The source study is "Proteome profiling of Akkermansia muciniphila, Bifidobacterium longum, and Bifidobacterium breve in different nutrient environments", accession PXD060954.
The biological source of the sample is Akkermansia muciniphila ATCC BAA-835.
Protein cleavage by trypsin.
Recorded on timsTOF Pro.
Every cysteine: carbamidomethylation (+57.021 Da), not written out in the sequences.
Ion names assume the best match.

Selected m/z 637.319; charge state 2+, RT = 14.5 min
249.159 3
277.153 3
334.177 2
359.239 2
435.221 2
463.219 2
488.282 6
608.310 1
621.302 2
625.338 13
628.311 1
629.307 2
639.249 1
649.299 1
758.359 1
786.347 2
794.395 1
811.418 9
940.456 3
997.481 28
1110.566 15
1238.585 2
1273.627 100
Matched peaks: precursor (1273.63) | y8 (997.48) | y9 (1110.57) | y5 (625.34) | y6 (811.42) | y4 (488.28) | y7 (940.46) | a2 (249.16) | b2 (277.15) | b3 (334.18) | a5 (621.30) | b6 (786.35) | y3 (359.24) | b4 (463.22) | a4 (435.22) | precursor-H2O 2+ (628.31) | b5 (649.30) | a6 (758.36) | y5-NH3 (608.31) | y6-NH3 (794.40)
Ranking:
* YLGEWHEIAR, very high
Theoretical neutral mass: 1272.6251 Da | Intensity explained: 98% | Cleavages seen: 7 of 9 | Order not fixed by the main ion series: I8-R10